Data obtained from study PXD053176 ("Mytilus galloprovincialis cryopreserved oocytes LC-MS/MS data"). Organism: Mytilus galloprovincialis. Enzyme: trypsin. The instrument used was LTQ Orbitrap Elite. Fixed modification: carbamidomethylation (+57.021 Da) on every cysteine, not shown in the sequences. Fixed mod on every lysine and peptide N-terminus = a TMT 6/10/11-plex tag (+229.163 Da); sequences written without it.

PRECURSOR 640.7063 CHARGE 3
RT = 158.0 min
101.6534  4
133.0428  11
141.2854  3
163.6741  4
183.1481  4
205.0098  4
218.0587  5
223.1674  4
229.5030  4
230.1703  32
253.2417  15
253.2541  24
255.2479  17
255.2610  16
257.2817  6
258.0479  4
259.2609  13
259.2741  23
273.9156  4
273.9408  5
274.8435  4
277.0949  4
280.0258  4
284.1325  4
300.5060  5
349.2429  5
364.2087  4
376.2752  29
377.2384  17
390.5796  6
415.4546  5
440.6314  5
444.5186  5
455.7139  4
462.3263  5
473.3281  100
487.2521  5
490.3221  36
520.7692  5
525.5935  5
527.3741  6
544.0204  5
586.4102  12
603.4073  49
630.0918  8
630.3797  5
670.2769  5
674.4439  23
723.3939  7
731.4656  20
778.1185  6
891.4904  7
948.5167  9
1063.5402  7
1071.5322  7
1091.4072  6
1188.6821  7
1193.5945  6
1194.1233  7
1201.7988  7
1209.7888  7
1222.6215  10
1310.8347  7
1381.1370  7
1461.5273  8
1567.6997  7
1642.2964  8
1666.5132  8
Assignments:
376.2752  y1
473.3281  y2
586.4102  y3
377.2384  b1
490.3221  b2
603.4073  b3
674.4439  b4
731.4656  b5
891.4904  b6
948.5167  b7
1063.5402  b8
349.2429  a1
462.3263  a2
218.0587  int(GC)
133.0428  imm. C(cam)
230.1703  intact tag
Possible peptides:
#1 FLLAGCGDGTIIPK (99%)
Monoisotopic mass: 1919.0956 Da | Mass error: +0.8 ppm | Bond coverage: 11 of 13 | Measured neutral mass: 1919.097 Da | Stretches of unproven order: G9-I11